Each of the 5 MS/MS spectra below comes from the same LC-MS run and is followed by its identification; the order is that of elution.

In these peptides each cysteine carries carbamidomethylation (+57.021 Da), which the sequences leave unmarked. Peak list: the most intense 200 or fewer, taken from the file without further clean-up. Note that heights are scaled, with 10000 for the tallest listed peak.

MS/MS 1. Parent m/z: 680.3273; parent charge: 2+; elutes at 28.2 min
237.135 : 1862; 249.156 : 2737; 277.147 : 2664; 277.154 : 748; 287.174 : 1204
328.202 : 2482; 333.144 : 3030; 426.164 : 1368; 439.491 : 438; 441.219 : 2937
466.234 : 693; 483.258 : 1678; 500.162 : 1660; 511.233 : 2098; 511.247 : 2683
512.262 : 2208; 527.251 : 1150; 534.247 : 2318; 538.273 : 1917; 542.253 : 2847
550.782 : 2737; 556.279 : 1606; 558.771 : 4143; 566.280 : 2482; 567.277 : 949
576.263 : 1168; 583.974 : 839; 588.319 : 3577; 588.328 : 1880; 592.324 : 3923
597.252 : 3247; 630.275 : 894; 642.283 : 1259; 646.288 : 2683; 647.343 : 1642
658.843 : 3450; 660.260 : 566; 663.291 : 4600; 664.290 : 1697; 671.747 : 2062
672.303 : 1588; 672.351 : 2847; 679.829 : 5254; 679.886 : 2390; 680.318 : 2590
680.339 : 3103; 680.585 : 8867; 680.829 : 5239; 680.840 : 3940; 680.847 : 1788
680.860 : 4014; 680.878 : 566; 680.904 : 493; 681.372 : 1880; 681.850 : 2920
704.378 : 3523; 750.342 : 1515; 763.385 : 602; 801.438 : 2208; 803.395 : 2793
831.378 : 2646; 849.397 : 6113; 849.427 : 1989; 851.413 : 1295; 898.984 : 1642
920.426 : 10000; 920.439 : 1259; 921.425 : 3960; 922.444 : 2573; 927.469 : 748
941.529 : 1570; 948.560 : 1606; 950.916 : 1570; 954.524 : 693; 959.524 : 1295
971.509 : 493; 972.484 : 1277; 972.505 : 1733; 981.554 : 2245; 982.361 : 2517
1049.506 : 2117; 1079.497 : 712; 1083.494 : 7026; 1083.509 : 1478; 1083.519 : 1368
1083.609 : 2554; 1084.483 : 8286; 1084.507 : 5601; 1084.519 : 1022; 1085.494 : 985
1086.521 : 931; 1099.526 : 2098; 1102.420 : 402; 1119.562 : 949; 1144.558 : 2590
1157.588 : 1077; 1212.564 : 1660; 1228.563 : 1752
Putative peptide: LYYASVSEENGK
Confidence: probable, 90%
Other possibilities: -
Peak identities: 920.426 y_9, 1083.494 y_10, 849.397 y_8, 663.291 y_6, 921.425 y_9 M+1, 542.253 y_10++, 249.156 a_2, 511.247 b_4, 831.378 y_8-H2O, 1228.563 y_11-H2O, 664.290 y_6 M+1, 483.258 a_4, 576.263 y_5, 277.154 b_2

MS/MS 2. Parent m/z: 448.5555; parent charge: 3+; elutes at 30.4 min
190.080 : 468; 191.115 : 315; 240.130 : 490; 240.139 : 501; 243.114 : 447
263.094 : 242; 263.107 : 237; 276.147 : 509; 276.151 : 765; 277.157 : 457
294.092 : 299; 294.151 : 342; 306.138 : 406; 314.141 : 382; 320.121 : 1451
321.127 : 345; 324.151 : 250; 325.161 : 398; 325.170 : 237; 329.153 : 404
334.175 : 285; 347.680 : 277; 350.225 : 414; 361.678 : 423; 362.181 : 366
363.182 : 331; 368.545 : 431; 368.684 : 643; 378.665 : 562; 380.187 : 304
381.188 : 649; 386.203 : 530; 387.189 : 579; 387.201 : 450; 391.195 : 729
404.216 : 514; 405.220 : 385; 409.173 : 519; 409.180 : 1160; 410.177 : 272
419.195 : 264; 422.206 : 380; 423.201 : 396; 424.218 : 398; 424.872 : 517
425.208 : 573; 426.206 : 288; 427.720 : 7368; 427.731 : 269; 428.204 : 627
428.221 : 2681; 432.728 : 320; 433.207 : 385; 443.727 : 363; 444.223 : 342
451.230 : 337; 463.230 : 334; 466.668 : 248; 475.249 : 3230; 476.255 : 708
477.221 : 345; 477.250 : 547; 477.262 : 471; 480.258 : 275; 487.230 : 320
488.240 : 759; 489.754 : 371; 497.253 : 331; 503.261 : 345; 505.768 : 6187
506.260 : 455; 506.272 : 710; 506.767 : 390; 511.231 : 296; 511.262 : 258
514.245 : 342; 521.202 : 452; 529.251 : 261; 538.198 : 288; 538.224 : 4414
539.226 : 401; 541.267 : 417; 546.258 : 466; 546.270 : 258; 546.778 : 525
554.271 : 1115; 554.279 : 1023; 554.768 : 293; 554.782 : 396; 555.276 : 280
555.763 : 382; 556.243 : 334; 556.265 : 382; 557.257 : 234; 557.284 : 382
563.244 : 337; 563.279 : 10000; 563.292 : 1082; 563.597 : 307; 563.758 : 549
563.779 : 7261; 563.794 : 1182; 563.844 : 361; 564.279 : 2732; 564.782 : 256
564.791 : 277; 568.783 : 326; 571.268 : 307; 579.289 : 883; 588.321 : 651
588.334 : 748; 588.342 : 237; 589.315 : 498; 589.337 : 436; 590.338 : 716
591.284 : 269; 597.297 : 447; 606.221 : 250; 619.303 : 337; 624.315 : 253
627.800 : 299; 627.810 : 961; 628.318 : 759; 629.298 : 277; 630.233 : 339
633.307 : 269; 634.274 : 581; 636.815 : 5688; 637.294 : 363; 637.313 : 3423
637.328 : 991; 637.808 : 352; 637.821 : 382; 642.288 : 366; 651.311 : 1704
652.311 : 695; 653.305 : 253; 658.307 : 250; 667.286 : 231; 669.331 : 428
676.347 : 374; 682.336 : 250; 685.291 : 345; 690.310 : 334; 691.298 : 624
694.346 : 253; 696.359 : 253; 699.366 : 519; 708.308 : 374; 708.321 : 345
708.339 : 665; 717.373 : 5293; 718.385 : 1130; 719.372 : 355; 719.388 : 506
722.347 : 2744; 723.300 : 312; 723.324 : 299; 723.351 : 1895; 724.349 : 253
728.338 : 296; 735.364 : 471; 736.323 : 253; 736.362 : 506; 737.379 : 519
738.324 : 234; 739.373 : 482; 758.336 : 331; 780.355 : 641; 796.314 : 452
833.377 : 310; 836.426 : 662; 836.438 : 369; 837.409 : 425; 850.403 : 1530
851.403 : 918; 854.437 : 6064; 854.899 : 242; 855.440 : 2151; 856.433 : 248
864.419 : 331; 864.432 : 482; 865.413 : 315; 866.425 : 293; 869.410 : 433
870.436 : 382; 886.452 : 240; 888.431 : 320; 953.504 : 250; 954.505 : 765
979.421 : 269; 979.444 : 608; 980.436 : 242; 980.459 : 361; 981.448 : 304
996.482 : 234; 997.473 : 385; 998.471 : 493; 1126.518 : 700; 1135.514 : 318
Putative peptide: AFDGVHELAQEK
Confidence: confident, 99%
Other possibilities: -
Peak identities: 563.279 y_10++, 427.720 y_7++, 505.768 y_9++, 854.437 y_7, 636.815 y_11++, 717.373 y_6, 637.313 y_11++ M+1, 475.249 y_4, 428.221 y_7++ M+1, 855.440 y_7 M+1, 320.121 internal FDG, 409.180 internal DGVH, 554.279 y_10-H2O++, 627.810 y_11-H2O++, 276.151 y_2, 628.318 y_11-H2O++ M+1, 588.334 y_5, 506.272 y_9++ M+1, 476.255 y_4 M+1, 836.426 y_7-H2O, 387.189 y_3-NH3, 378.665 b_7++, 477.250 y_8++, 386.203 y_3-H2O, 699.366 y_6-H2O, 404.216 y_3, 477.262 y_4 M+2, 589.337 y_5 M+1, 869.410 b_8, 837.409 y_7-NH3, 306.138 a_3, 554.782 y_10-H2O++ M+1, 314.141 b_6++, 637.821 y_11++ M+2, 321.127 internal FDG M+1, 451.230 internal HELA, 497.253 y_9-NH3++, 191.115 a_2, 953.504 y_8, 738.324 b_7-H2O

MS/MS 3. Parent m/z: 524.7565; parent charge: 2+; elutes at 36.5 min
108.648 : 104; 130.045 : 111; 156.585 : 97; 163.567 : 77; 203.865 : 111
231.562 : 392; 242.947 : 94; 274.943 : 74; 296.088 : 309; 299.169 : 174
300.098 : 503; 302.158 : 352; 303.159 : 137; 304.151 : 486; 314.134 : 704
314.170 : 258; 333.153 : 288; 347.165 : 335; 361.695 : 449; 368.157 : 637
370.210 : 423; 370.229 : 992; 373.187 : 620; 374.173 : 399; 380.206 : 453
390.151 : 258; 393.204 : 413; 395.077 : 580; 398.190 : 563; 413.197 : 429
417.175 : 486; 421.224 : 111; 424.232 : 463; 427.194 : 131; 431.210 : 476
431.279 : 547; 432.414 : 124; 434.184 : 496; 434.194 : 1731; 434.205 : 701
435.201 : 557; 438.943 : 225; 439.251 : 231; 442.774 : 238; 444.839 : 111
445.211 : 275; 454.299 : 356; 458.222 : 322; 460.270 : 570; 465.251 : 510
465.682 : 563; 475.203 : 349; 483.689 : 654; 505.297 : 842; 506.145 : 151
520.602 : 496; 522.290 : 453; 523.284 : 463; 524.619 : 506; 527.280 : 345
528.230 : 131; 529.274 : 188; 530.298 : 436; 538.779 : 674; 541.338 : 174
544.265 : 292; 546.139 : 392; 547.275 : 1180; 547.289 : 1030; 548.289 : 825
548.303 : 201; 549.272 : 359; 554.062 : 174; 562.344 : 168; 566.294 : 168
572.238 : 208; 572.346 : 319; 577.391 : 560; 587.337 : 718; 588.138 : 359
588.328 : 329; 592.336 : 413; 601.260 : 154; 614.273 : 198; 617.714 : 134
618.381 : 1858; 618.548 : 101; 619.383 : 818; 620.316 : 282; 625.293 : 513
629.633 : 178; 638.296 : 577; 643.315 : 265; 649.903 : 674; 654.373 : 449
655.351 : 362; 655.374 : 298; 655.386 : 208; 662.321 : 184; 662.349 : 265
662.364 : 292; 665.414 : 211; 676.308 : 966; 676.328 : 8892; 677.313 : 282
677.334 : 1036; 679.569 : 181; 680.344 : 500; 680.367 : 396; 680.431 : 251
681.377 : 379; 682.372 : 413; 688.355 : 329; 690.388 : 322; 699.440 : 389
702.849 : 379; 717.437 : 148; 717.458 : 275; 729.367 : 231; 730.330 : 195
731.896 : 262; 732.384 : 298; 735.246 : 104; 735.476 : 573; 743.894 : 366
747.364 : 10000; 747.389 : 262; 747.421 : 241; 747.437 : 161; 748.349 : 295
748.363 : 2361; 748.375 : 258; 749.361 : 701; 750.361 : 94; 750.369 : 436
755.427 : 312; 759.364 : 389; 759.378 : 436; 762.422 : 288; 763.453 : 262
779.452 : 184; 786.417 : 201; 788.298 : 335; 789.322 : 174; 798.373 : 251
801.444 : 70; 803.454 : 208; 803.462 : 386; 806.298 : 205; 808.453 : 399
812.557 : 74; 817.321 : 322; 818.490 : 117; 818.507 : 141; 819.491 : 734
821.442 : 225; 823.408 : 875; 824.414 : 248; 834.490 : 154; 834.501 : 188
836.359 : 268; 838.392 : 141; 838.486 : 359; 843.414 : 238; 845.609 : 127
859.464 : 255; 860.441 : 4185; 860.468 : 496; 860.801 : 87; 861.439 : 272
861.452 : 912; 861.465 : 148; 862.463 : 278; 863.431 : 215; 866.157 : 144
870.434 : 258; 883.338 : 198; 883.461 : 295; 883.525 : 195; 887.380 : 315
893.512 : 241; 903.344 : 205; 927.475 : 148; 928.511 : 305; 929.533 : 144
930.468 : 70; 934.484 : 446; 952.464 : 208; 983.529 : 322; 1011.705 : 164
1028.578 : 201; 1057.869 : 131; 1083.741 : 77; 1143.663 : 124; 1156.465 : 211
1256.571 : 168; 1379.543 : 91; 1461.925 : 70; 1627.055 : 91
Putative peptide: GMLAEISGDR
Confidence: confident, 99%
Other possibilities: -
Peak identities: 747.364 y_7, 676.328 y_6, 860.441 y_8, 434.194 y_4, 677.334 y_6 M+1, 547.289 y_5, 373.187 b_4, 435.201 y_4 M+1, 417.175 y_4-NH3, 759.364 b_8, 302.158 b_3, 347.165 y_3, 445.211 internal MLAE, 861.439 y_8 M+1, 314.170 internal LAE, 843.414 y_8-NH3, 730.330 y_7-NH3, 529.274 y_5-H2O, 303.159 b_3 M+1

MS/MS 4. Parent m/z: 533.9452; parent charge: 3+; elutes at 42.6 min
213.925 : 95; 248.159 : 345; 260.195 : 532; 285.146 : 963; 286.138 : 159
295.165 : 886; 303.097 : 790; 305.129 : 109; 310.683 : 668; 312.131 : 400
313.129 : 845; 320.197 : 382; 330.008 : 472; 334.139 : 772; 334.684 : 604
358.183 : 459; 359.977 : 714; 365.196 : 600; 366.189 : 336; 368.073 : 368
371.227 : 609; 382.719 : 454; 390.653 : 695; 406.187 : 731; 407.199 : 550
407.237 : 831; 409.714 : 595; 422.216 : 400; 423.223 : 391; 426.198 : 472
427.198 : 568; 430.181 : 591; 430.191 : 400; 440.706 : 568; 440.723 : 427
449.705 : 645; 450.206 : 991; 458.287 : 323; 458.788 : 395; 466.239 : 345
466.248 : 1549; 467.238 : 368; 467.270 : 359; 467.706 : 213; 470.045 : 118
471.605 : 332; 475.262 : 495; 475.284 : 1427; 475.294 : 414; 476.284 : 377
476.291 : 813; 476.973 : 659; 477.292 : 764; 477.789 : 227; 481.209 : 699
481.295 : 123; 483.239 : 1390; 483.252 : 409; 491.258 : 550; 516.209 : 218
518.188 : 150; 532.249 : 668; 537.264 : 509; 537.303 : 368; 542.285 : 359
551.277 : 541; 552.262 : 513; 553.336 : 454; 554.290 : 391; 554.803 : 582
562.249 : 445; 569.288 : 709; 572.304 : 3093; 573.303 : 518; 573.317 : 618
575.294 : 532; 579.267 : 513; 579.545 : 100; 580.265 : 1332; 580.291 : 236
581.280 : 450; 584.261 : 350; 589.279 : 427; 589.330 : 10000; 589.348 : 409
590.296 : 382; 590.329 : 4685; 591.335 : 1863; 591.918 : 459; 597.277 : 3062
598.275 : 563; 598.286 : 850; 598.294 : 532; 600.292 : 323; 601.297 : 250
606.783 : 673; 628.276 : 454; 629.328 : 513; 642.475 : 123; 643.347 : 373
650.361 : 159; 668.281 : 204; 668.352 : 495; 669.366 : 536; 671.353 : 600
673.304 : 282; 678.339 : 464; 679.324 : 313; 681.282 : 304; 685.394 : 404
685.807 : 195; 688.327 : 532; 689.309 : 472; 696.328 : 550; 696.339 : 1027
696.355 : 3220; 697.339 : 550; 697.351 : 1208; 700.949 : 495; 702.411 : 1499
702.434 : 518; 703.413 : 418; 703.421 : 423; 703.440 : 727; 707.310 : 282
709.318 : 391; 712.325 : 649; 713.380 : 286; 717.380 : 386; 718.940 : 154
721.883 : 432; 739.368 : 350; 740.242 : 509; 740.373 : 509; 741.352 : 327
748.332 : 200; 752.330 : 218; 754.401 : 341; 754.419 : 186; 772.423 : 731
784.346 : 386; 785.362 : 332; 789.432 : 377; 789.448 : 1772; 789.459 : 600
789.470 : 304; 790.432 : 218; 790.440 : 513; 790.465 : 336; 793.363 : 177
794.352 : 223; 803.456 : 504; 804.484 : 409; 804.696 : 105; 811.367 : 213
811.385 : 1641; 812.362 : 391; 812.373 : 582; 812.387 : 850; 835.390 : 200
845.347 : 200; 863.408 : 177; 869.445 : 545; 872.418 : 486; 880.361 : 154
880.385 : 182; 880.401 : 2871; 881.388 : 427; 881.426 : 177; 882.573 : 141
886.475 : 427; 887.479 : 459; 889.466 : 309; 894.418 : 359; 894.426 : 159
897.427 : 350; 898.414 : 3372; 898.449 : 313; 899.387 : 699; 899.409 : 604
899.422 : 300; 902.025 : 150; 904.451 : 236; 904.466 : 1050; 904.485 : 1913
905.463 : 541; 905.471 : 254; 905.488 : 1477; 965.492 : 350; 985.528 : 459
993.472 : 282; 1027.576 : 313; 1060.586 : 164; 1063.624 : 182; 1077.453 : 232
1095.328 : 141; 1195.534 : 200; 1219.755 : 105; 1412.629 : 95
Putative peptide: NLHTMVDSLNSQLK
Confidence: confident, 99%
Other possibilities: -
Peak identities: 589.330 y_5, 590.329 y_5 M+1, 898.414 b_8, 696.355 b_6, 572.304 y_5-NH3, 597.277 b_5, 880.401 b_8-H2O, 591.335 y_5 M+2, 789.448 y_7, 811.385 b_7, 466.248 b_4, 702.411 y_6, 475.284 y_4, 483.239 internal LHTM, 580.265 b_5-NH3, 904.466 y_8, 295.165 y_5++, 598.286 b_5 M+1, 812.387 b_7 M+1, 476.291 y_4 M+1, 406.187 b_7++, 772.423 y_7-NH3, 569.288 a_5, 606.783 b_11++, 449.705 b_8++, 371.227 y_3-NH3, 365.196 b_3, 440.706 b_8-H2O++, 598.275 b_5 M+1, 905.463 y_8 M+1, 260.195 y_2, 573.303 y_5-NH3 M+1, 579.267 b_5-H2O, 668.352 a_6, 678.339 b_6-H2O, 887.479 y_8-H2O M+1, 985.528 y_9-H2O, 881.388 b_8-NH3, 886.475 y_8-H2O, 703.421 y_6 M+1, 703.413 y_6 M+1, 685.394 y_6-NH3, 430.191 internal DSLN, 476.284 y_4 M+1, 679.324 b_6-NH3, 993.472 b_9-H2O, 905.471 y_8 M+1, 794.352 b_7-NH3, 1195.534 b_11-NH3, 793.363 b_7-H2O

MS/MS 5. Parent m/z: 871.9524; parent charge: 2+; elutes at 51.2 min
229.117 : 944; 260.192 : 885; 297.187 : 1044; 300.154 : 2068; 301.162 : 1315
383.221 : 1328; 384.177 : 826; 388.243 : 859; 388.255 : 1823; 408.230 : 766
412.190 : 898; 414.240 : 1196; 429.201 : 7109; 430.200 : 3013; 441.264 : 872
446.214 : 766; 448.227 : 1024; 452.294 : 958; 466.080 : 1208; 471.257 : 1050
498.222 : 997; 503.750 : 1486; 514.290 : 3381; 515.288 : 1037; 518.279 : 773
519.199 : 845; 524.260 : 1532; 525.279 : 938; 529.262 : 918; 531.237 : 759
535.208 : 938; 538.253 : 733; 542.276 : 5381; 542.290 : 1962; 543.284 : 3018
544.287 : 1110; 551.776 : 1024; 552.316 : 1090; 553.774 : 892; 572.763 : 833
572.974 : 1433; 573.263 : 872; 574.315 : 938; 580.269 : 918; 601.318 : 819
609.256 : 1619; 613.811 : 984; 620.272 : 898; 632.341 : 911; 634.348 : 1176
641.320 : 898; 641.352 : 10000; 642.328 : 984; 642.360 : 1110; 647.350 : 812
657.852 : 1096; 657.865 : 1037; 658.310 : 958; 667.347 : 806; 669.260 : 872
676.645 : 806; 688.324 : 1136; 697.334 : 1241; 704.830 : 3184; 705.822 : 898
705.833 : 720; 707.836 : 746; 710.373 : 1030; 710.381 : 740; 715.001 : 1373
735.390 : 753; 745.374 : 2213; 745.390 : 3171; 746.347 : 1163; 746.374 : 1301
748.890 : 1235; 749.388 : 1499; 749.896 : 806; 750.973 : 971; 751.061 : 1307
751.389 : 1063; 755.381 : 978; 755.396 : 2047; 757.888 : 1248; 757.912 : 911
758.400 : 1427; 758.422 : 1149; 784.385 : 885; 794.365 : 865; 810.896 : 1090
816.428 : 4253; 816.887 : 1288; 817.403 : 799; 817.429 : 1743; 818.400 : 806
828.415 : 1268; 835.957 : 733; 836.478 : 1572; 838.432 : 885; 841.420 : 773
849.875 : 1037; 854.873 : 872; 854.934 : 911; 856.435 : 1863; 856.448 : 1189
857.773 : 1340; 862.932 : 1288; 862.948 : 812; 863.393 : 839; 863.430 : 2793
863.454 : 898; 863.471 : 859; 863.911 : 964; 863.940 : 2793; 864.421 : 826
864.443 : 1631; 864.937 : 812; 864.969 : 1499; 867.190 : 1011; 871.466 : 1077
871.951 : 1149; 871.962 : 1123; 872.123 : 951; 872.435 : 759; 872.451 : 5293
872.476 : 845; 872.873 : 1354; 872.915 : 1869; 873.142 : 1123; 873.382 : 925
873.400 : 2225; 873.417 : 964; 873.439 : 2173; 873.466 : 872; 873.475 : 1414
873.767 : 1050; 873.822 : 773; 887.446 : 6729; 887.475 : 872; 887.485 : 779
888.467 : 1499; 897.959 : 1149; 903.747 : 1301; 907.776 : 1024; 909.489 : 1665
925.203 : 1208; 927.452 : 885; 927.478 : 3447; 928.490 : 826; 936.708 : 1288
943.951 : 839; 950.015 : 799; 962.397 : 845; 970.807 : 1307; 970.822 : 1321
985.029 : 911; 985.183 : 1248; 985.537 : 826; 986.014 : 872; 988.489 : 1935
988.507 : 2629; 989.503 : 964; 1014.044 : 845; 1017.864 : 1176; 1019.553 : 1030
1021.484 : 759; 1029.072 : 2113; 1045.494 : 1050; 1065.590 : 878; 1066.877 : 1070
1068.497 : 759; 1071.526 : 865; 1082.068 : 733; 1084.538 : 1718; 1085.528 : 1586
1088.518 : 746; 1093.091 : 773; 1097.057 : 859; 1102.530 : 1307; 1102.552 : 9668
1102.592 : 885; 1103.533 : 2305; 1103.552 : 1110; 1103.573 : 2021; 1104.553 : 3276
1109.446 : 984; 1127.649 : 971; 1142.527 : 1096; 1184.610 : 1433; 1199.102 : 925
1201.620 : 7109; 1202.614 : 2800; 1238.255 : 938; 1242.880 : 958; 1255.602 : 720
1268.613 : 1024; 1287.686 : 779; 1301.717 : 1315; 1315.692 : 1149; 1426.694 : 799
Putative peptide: DLAELVNTAANNEAGIK
Confidence: confident, 99%
Other possibilities: -
Peak identities: 641.352 b_6, 1102.552 y_11, 429.201 b_4, 1201.620 y_12, 887.446 y_9, 542.276 b_5, 816.428 y_8, 927.478 b_9, 514.290 a_5, 745.390 y_7, 543.284 b_5 M+1, 1202.614 y_12 M+1, 863.430 parent-NH3++, 988.507 y_10, 300.154 b_3, 755.396 b_7, 856.435 b_8, 388.255 y_4, 817.429 y_8 M+1, 1084.538 y_11-H2O, 749.388 y_15-NH3++, 1184.610 y_12-NH3, 862.932 parent-H2O++, 757.888 y_15++, 748.890 y_15-H2O++, 871.951 parent++, 544.287 b_5 M+2, 642.360 b_6 M+1, 1103.552 y_11 M+1, 657.852 y_13++, 551.776 y_11++, 989.503 y_10 M+1, 229.117 b_2, 260.192 y_2, 838.432 b_8-H2O, 601.318 y_12++, 749.896 y_15-NH3++ M+1, 1426.694 b_14

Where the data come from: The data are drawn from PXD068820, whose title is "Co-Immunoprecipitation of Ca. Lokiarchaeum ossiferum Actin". This sample is of Candidatus Lokiarchaeum ossiferum origin. The study asks which proteins interact with the archaeal actin homologue (Lokiactin) in the Asgard archaeon Candidatus Lokiarchaeum ossiferum, as part of work on actin-dependent protrusion dynamics and crawling motility. Formaldehyde-crosslinked enrichment cultures were lysed, and Lokiactin complexes were immunoprecipitated with an anti-Lokiactin antibody, with IgG beads as the negative control, in replicate pull-downs. Conditions of this sample: material: formaldehyde-crosslinked cell lysate; treatment: anti-Lokiactin antibody pull-down; extract: immunoprecipitation, on-bead digest. Proteolytic enzyme: trypsin. Instrument used: timsTOF HT.